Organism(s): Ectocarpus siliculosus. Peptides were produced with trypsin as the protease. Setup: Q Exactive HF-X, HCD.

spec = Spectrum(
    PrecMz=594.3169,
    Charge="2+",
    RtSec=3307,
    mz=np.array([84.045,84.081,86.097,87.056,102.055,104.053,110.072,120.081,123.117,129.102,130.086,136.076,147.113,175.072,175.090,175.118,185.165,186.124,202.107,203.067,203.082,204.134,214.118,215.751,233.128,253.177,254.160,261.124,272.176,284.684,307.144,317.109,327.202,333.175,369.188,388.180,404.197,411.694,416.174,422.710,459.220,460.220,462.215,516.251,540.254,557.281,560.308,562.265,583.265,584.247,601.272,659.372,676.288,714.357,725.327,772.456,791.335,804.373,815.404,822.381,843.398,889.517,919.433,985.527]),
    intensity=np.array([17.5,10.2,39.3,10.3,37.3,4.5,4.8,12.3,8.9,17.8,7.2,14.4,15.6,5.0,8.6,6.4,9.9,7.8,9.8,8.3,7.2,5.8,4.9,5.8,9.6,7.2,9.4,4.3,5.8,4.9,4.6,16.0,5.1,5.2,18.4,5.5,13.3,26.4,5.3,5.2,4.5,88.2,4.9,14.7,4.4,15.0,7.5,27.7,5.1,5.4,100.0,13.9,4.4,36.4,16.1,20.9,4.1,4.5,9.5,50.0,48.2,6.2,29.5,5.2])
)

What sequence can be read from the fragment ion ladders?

Precursor neutral mass is 1186.619 Da (m/z 594.3169, charge state 2+).

y ladder from the C-terminus, baseline water + proton = 19.018:
y1 147.113: +128.095 = K
y2 204.134: +57.021 = G
y3 333.175: +129.041 = E
y5 560.308: +227.133 = tentatively A + R, or L/I + N, or Q + V, order unknown
y6 659.372: +99.064 = V
y7 772.456: +113.084 = L/I
MH+ minus the last y ion: 415.17 = an unassigned stretch

The b series is read from the N-terminus and starts from a proton (1.007):
b2 203.067: +202.060 = tentatively A + M, or D + S, order unknown
b3 317.109: +114.042 = N
b4 416.174: +99.065 = V

Combined: <202.060>NVLV<227.133>EGK. These steps give only the mass of each gap. I and L are not distinguished.

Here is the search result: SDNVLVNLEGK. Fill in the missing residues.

202.060 = SD (calculated 202.059)
227.133 = NL (calculated 227.127)
The whole peptide comes to 1186.619 Da, against 1186.619 measured.

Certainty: near certain, 99%
Ion assignments: E-H2O immonium (84.045); K-NH3 immonium (84.081); L/I immonium (86.097); N immonium (87.056); E immonium (102.055); y1-H2O (129.102); y1-NH3 (130.086); y1 (147.113); a2 (175.072); y2-H2O (186.124); b2 (203.067); y2 (204.134); b3 (317.109); y3 (333.175); a4 (388.180); b4 (416.174); y5 (560.308); y6 (659.372); y7 (772.456)